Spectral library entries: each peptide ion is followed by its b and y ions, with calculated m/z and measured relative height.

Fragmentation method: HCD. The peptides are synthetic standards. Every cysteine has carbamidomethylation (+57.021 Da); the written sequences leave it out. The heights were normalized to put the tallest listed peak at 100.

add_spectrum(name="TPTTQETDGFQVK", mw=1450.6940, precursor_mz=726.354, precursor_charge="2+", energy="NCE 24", Mz=np.array([147.113, 199.108, 246.181, 300.155, 374.240, 401.203, 521.308, 526.256, 529.262, 576.780, 578.330, 627.304, 658.304, 675.830, 693.357, 759.352, 794.404, 874.379, 923.447, 931.400, 1051.505, 1078.469, 1152.553, 1206.527, 1253.601, 1305.596, 1350.654]), abundance=np.array([20, 29, 18, 13, 12, 15, 4, 6, 17, 4, 30, 21, 21, 100, 17, 5, 37, 16, 46, 6, 33, 7, 35, 10, 30, 5, 2]), ion=["y1", "b2", "y2", "b3", "y3", "b4", "y4", "y9++", "b5", "y10++", "y5", "y11++", "b6", "y12++", "y6", "b7", "y7", "b8", "y8", "b9", "y9", "b10", "y10", "b11", "y11", "b12", "y12"])

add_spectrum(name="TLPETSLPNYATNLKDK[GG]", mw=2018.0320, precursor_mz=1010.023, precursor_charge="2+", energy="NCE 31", Mz=np.array([215.139, 261.156, 376.183, 441.234, 504.278, 542.282, 617.362, 629.314, 639.328, 695.870, 731.405, 742.398, 789.910, 832.452, 902.957, 959.499, 1066.553, 1180.596, 1277.648, 1390.733, 1477.765, 1578.812, 1804.908]), abundance=np.array([5, 7, 13, 2, 17, 2, 8, 4, 7, 2, 9, 3, 3, 12, 56, 2, 9, 6, 100, 8, 9, 7, 5]), ion=["b2", "y1", "y2", "b4", "y3", "b5", "y4", "b6", "y10++", "y11++", "y5", "b7", "y13++", "y6", "y15++", "y16++", "y8", "y9", "y10", "y11", "y12", "y13", "y15"])

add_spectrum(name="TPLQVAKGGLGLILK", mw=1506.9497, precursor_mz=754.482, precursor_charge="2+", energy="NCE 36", Mz=np.array([147.113, 199.108, 260.197, 312.192, 373.281, 398.240, 440.250, 486.365, 539.319, 543.386, 568.345, 598.890, 610.356, 655.432, 656.471, 703.958, 713.492, 738.451, 770.513, 898.608, 965.578, 969.646, 1022.599, 1068.714, 1135.683, 1196.772, 1248.767, 1309.857]), abundance=np.array([73, 70, 100, 59, 26, 34, 100, 11, 46, 24, 20, 4, 30, 5, 13, 17, 14, 12, 62, 46, 4, 80, 18, 52, 31, 15, 6, 16]), ion=["y1", "b2", "y2", "b3", "y3", "b8++", "b4", "y4", "b5", "y5", "b12++", "y12++", "b6", "y13++", "y6", "y14++", "y7", "b7", "y8", "y9", "b10", "y10", "b11", "y11", "b12", "y12", "b13", "y13"])

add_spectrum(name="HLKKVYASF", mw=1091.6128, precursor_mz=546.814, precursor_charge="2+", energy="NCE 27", Mz=np.array([166.086, 251.150, 253.118, 324.155, 379.245, 385.240, 420.758, 464.274, 478.284, 507.340, 606.409, 714.382, 769.472, 840.509, 842.477, 955.561]), abundance=np.array([20, 47, 29, 5, 2, 8, 59, 100, 6, 2, 8, 7, 10, 16, 49, 19]), ion=["y1", "b2", "y2", "y3", "b3", "b6++", "b7++", "b8++", "y8++", "b4", "b5", "y6", "b6", "b7", "y7", "y8"])

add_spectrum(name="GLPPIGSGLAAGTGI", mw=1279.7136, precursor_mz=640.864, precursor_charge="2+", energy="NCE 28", Mz=np.array([132.102, 171.113, 189.123, 268.166, 290.171, 347.193, 365.218, 418.230, 478.302, 489.267, 535.324, 622.356, 659.372, 679.377, 746.404, 792.461, 803.426, 863.499, 916.510, 934.536, 991.557, 1013.563, 1092.605, 1110.615, 1149.626]), abundance=np.array([25, 17, 100, 14, 25, 29, 19, 31, 22, 24, 10, 29, 5, 5, 7, 24, 32, 31, 8, 32, 15, 14, 25, 14, 15]), ion=["y1", "b2", "y2", "b3", "y3", "y4", "b4", "y5", "b5", "y6", "b6", "b7", "y8", "b8", "y9", "b9", "y10", "b10", "y11", "b11", "b12", "y12", "b13", "y13", "b14"])

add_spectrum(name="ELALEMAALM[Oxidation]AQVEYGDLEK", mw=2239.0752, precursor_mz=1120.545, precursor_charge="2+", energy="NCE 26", Mz=np.array([243.134, 276.155, 314.171, 389.239, 427.255, 556.298, 561.288, 687.338, 724.351, 758.375, 829.412, 853.394, 942.496, 952.462, 999.482, 1080.521, 1089.532, 1151.558, 1298.593, 1411.677, 1482.714, 1553.752, 1684.792]), abundance=np.array([12, 10, 42, 13, 17, 14, 60, 16, 54, 41, 61, 81, 55, 44, 12, 55, 55, 83, 100, 73, 64, 35, 10]), ion=["b2", "y2", "b3", "y3", "b4", "b5", "y5", "b6", "y6", "b7", "b8", "y7", "b9", "y8", "y18++", "y9", "b10", "y10", "y11", "y12", "y13", "y14", "y15"])

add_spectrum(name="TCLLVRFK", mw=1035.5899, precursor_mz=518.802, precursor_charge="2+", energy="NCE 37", Mz=np.array([147.113, 262.086, 294.181, 331.721, 375.170, 388.263, 450.282, 468.278, 488.254, 549.351, 662.435, 743.423, 775.519, 935.549]), abundance=np.array([5, 55, 6, 1, 14, 2, 16, 10, 2, 40, 82, 3, 100, 10]), ion=["y1", "b2", "y2", "y5++", "b3", "y6++", "y3", "y7++", "b4", "y4", "y5", "b6", "y6", "y7"])

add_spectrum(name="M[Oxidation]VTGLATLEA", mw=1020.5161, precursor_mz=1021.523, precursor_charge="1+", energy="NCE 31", Mz=np.array([219.098, 247.111, 332.182, 348.159, 405.180, 433.229, 504.266, 518.264, 589.301, 690.349, 775.420, 803.433]), abundance=np.array([7, 86, 6, 60, 84, 7, 9, 100, 57, 33, 11, 14]), ion=["y2", "b2", "y3", "b3", "b4", "y4", "y5", "b5", "b6", "b7", "y8", "b8"])

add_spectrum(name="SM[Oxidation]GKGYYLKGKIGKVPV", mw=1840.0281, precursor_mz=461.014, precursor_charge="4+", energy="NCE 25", Mz=np.array([215.139, 235.075, 306.708, 463.313, 499.324, 519.855, 536.328, 542.973, 575.324, 585.339, 601.387, 615.321]), abundance=np.array([42, 8, 8, 17, 17, 25, 100, 33, 8, 17, 17, 8]), ion=["y2", "b2", "y6++", "y9++", "y5", "y10++", "y15+++", "b15+++", "b16+++", "y16+++", "y11++", "b11++"])

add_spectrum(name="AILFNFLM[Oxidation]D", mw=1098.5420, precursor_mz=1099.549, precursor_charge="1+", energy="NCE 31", Mz=np.array([185.128, 281.080, 298.213, 394.164, 445.281, 541.233, 559.324, 706.392, 819.476]), abundance=np.array([58, 100, 73, 43, 16, 13, 25, 39, 6]), ion=["b2", "y2", "b3", "y3", "b4", "y4", "b5", "b6", "b7"])

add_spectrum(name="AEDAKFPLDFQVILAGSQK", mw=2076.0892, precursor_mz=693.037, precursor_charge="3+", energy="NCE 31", Mz=np.array([147.113, 201.087, 275.171, 316.114, 362.203, 380.187, 387.151, 419.225, 490.262, 494.243, 515.246, 567.777, 603.346, 631.806, 662.314, 681.340, 708.398, 716.430, 759.367, 781.932, 815.499, 845.980, 872.451, 939.012, 943.557, 987.478, 1090.625, 1134.547, 1205.652, 1262.605, 1361.674, 1415.789]), abundance=np.array([7, 35, 6, 16, 13, 3, 13, 42, 68, 10, 10, 10, 82, 23, 32, 13, 2, 100, 1, 3, 66, 1, 13, 3, 16, 44, 3, 17, 3, 12, 5, 4]), ion=["y1", "b2", "y2", "b3", "y3", "b7++", "b4", "y4", "y5", "b9++", "b5", "b10++", "y6", "b11++", "b6", "b12++", "y13++", "y7", "b7", "y14++", "y8", "y15++", "b8", "y17++", "y9", "b9", "y10", "b10", "y11", "b11", "b12", "y13"])

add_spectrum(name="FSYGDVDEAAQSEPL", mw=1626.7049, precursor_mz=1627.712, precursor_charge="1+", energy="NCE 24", Mz=np.array([229.155, 573.288, 644.325, 669.288, 715.362, 784.315, 844.405, 913.357, 959.432, 984.395, 1055.432, 1058.500, 1183.490, 1230.548, 1270.522, 1393.612, 1399.565, 1496.618]), abundance=np.array([2, 2, 4, 3, 4, 4, 3, 8, 3, 18, 23, 2, 39, 2, 22, 3, 100, 3]), ion=["y2", "y5", "y6", "b6", "y7", "b7", "y8", "b8", "y9", "b9", "b10", "y10", "b11", "y12", "b12", "y13", "b13", "b14"])

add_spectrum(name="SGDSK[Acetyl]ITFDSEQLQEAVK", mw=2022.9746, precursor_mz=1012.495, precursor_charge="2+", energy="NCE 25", Mz=np.array([147.113, 246.181, 260.088, 317.218, 347.120, 446.261, 517.225, 574.320, 630.309, 687.404, 731.357, 815.462, 839.438, 854.389, 878.425, 882.954, 889.908, 939.442, 944.505, 993.452, 1031.537, 1080.484, 1146.564, 1209.527, 1293.632, 1337.586, 1394.680, 1450.670, 1507.764, 1578.728]), abundance=np.array([6, 5, 2, 9, 3, 12, 31, 12, 39, 8, 12, 8, 6, 3, 7, 3, 3, 1, 6, 6, 18, 2, 38, 2, 34, 3, 100, 5, 36, 2]), ion=["y1", "y2", "b3", "y3", "b4", "y4", "b5", "y5", "b6", "y6", "b7", "y7", "y14++", "b15++", "b8", "y15++", "b16++", "b17++", "y8", "b9", "y9", "b10", "y10", "b11", "y11", "b12", "y12", "b13", "y13", "b14"])